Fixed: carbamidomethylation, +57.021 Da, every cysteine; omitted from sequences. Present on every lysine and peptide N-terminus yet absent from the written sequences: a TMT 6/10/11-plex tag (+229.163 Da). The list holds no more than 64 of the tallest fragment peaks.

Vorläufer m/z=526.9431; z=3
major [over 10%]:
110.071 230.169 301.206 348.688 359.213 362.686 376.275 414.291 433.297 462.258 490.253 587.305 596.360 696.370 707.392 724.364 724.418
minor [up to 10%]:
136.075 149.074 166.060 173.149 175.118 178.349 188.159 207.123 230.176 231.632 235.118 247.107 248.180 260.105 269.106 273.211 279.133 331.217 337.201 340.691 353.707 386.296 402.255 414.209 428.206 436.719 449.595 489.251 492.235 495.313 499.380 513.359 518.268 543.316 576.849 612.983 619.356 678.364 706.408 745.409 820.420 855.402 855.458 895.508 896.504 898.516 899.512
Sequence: EMPHMQYGK, confident, 99%
Elemental formula: C64[13C]8H113N15[15N]2O18S2; Calculated monoisotopic mass: 1577.8100 Da; Explained intensity: 69%; Backbone bonds with an ion: 8 of 8; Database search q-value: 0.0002; Protein match: Collagen alpha-1(VIII) chain (Col8a1, Q00780); Location: 73-81; Measured neutral mass: 1577.807 Da
Interpreted peaks: 490.253 b2, 359.213 b1, 433.297 y2, 596.360 y3, 362.686 b4++, 230.169 tag ion, 110.071 imm H, 587.305 b3, 724.418 y4, 724.364 b4, 707.392 y4-NH3, 696.370 a4, 376.275 y1, 462.258 a2, 855.458 y5, 207.123 PH-CO internal, 331.217 a1, 235.118 PH internal, 260.105 MQ internal, 706.408 y4-H2O, 136.075 imm Y, 428.206 b5++, 492.235 b6++, 269.106 HM internal, 855.402 b5

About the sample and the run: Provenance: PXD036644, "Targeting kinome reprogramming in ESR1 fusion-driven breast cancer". Species listed for the study: Homo sapiens and Mus musculus. The sample: material: patient-derived xenograft tumor; clinical group: ER-positive breast cancer; fraction: 04. Digest: trypsin. Run on LTQ Orbitrap, fragmented with HCD.